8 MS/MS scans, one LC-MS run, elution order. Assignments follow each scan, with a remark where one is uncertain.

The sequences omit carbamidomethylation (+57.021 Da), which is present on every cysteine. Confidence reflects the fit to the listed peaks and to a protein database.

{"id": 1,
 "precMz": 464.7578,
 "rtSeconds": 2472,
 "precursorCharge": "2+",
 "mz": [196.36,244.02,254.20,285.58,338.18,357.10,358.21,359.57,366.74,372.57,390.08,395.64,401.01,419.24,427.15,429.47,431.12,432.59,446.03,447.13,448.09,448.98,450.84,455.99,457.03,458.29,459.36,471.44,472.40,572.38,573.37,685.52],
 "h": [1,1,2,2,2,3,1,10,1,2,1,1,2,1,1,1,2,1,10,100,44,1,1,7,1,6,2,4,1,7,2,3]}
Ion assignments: y5 at 471.44 | y6 +T at 572.38 | y7 +I at 685.52 | b4 at 357.10 | b5 +T at 458.29 | precursor-H2O^2+ at 455.99 | b5 isotope at 459.36 | y5 isotope at 472.40 | y6 isotope at 573.37
Hits:
1) [Formyl]-GSAITGPVAK | outside chance, 30%

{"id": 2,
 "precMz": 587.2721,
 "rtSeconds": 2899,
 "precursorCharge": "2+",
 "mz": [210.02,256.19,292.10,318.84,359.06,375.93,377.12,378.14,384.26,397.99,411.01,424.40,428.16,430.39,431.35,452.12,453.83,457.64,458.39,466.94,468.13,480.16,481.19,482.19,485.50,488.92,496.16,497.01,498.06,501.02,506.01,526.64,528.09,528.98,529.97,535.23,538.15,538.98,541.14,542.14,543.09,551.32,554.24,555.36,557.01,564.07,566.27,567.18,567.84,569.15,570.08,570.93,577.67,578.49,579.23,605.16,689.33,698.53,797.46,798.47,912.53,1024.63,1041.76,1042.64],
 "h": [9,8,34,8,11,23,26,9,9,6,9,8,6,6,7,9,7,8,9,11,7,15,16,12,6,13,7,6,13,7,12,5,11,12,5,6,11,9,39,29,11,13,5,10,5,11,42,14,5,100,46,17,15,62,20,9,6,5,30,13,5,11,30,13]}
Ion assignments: y3 +DEN at 377.12 | y6 +VNV at 689.33 | b2 +[Formyl]-NL at 256.19 | b3 +Q at 384.26 | b4 +T at 485.50 | b6 +VN at 698.53 | b7 +V at 797.46 | b8 +D at 912.53 | b9 +E at 1041.76 | y3-H2O at 359.06 | b5-H2O at 566.27 | b9-NH3 at 1024.63 | precursor-H2O^2+ at 578.49 | y3 isotope at 378.14 | b5-H2O isotope at 567.18 | b7 isotope at 798.47 | b9 isotope at 1042.64
Hits:
1) [Formyl]-NLQTVNVDEN | favoured, 80%

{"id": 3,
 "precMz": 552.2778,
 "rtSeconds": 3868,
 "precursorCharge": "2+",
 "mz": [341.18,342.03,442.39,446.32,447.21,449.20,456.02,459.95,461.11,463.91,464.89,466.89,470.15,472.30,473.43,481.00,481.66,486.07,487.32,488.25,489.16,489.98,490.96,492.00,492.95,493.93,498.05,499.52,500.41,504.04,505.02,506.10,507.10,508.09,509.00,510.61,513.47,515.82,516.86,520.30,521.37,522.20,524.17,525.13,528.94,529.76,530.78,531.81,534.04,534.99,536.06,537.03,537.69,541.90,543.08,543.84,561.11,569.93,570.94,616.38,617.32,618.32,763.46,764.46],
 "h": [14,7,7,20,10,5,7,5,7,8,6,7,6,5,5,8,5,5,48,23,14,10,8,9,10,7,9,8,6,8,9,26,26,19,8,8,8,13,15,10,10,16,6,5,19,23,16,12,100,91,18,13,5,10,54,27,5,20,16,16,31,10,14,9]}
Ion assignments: y4 at 487.32 | y5 +E at 616.38 | y6 +F at 763.46 | b3 +[Formyl]-LAQ at 341.18 | b5 +FE at 617.32 | precursor-H2O^2+ at 543.08 | b5 isotope at 618.32
Hits:
1) [Formyl]-LAQFEPSQR | probable, 90%

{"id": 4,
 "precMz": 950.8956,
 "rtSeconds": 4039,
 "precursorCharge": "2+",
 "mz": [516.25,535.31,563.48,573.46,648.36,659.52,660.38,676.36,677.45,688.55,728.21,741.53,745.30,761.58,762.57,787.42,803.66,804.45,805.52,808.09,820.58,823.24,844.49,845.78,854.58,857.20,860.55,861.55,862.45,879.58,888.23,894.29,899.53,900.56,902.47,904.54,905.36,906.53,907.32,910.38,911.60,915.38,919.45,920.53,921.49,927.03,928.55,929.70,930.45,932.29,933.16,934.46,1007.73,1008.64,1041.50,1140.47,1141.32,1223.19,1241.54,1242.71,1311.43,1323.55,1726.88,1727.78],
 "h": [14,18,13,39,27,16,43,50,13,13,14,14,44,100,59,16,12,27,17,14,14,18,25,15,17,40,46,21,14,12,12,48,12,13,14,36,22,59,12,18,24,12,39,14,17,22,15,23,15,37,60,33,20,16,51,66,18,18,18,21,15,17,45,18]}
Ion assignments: y4 at 516.25 | y5 +G at 573.46 | y6 +S at 660.38 | y7 +T at 761.58 | y8 +V at 860.55 | y9 +F at 1007.73 | y15^2+ at 857.20 | b5 at 676.36 | b6 +M[Oxidation] at 823.24 | b7 +A at 894.29 | b8 +F at 1041.50 | b9 +V at 1140.47 | b10 +T at 1241.54 | b15 at 1726.88 | a5 at 648.36 | b5 isotope at 677.45 | y7 isotope at 762.57 | y8 isotope at 861.55 | y9 isotope at 1008.64 | b9 isotope at 1141.32 | b15 isotope at 1727.78
Hits:
1) [Formyl]-CPDCDM[Oxidation]AFVTSGELVR | probable, 90%

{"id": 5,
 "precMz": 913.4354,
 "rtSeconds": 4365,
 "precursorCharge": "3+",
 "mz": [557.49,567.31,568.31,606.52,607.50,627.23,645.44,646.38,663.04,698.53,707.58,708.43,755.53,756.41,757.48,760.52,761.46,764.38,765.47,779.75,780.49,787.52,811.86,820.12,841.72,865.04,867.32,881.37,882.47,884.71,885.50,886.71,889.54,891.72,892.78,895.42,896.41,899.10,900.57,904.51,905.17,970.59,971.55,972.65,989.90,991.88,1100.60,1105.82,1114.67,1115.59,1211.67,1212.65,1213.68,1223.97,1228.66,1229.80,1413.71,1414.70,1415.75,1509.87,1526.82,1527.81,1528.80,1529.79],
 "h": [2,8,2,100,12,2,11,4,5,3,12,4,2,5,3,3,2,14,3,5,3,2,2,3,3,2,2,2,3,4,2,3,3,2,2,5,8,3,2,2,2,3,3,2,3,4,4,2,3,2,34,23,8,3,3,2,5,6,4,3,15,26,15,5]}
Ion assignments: y5 at 645.44 | y6 +D at 760.52 | y7 +E at 889.54 | y9 +PQ at 1114.67 | y10 +P at 1211.67 | y10^2+ at 606.52 | y14^2+ at 820.12 | y15^2+ +E at 884.71 | y19^2+ at 1105.82 | b10 at 971.55 | b11 +E at 1100.60 | b12 +Q at 1228.66 | b14 +GE at 1414.70 | b15 +L at 1527.81 | b15^2+ at 764.38 | y5 isotope at 646.38 | b10 isotope at 972.65 | y9 isotope at 1115.59 | y10 isotope at 1212.65 | b12 isotope at 1229.80 | b14 isotope at 1415.75 | b15 isotope at 1528.80
Hits:
1) VGAN[Deamidated]GEVETLEQGELPPQEDPSWQK | uncertain, 50%
2) VGANGEVETLEQ[Deamidated]GELPPQEDPSWQK | outside chance, 25%
These differ only in where the modification sits.

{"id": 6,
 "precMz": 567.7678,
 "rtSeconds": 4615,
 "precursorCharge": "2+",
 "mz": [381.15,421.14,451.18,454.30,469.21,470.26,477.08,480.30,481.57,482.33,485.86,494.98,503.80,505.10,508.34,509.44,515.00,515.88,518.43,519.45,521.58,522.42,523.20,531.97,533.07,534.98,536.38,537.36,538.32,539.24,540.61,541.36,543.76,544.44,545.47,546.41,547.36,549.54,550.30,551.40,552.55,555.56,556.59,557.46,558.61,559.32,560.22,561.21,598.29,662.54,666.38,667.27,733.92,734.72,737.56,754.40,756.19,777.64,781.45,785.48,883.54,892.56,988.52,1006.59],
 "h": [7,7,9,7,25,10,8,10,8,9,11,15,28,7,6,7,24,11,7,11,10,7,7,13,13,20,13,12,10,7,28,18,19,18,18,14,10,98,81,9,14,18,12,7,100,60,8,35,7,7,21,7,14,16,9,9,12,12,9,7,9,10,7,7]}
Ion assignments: y3 +PHK at 381.15 | y5 +ER at 666.38 | y6 +D at 781.45 | b4 at 469.21 | b5 +E at 598.29 | b6 +R at 754.40 | b8 +PH at 988.52 | b4-H2O at 451.18 | precursor-H2O^2+ at 558.61 | b4 isotope at 470.26 | y5 isotope at 667.27
Hits:
1) [Formyl]-SHTDERPHK | favoured, 80%
2) SHT[Formyl]DERPHK | outside chance, 5%
These differ only in where the modification sits.

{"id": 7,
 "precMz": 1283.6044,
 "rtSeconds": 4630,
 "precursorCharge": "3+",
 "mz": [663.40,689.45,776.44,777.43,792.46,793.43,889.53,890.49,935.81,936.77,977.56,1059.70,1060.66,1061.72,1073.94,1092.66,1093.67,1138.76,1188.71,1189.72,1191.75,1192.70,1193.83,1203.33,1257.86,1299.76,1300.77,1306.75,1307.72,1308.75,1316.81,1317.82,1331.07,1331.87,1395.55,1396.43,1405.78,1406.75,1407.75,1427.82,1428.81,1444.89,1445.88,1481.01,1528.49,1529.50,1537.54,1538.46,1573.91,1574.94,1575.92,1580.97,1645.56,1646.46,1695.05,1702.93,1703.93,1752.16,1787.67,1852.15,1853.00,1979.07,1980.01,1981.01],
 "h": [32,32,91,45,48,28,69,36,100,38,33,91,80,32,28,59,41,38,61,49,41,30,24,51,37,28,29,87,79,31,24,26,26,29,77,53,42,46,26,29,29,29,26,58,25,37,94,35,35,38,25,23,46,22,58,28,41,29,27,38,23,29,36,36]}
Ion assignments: no ion series assigned
Hits: unknown

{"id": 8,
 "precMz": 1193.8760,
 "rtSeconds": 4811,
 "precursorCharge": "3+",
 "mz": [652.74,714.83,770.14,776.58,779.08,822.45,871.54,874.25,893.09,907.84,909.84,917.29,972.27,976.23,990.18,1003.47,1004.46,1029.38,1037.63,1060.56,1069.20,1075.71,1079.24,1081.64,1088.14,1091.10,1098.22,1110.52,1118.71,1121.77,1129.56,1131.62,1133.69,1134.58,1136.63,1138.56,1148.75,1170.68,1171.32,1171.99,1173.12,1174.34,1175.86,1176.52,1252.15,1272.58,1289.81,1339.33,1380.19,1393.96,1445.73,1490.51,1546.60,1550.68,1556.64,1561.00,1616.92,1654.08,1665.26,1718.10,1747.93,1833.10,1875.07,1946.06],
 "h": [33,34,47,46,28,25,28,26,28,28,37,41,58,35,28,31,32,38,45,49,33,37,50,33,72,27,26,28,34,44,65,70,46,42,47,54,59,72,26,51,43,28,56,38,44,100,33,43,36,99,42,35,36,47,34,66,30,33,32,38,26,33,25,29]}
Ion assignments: y7 at 776.58 | y13 at 1445.73 | y16 +EEE at 1833.10 | y16^2+ at 917.29 | y19^2+ +YDF at 1129.56 | y22^2+ +VSV at 1272.58 | b9 at 1037.63 | b10 +V at 1136.63 | b15 at 1747.93 | b15^2+ at 874.25 | b17^2+ +EE at 1003.47 | b22^2+ at 1289.81 | y8-H2O at 871.54
Hits:
1) YTEEGKDVDVSVYDFEEEQQ[Deamidated]EGLLSEVNAEK | outside chance, 35%
2) YTEEGKDVDVSVYDFEEEQ[Deamidated]QEGLLSEVNAEK | outside chance, 25%
3) YTEEGKDVDVSVYDFEEEQQEGLLSEVNAEK with an M+1 precursor | outside chance, 10%
4) YTEEGKDVDVSVYDFEEEQQEGLLSEVN[Deamidated]AEK | outside chance, 5%

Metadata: Organism of origin: Homo sapiens. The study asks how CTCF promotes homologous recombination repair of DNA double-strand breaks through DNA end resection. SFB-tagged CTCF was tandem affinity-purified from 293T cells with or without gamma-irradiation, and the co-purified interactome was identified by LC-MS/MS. The sample: strain: HEK293T; material: cells; genotype: transient expression of SFB-tagged CTCF; treatment: untreated; dose: 0 Gy; extract: SFB tandem affinity pull-down (streptavidin, S-protein), in-gel trypsin digest. Enzyme: trypsin. Run on Orbitrap Fusion Lumos, fragmented with CID. The fragment scans are low resolution (about ±0.5 m/z).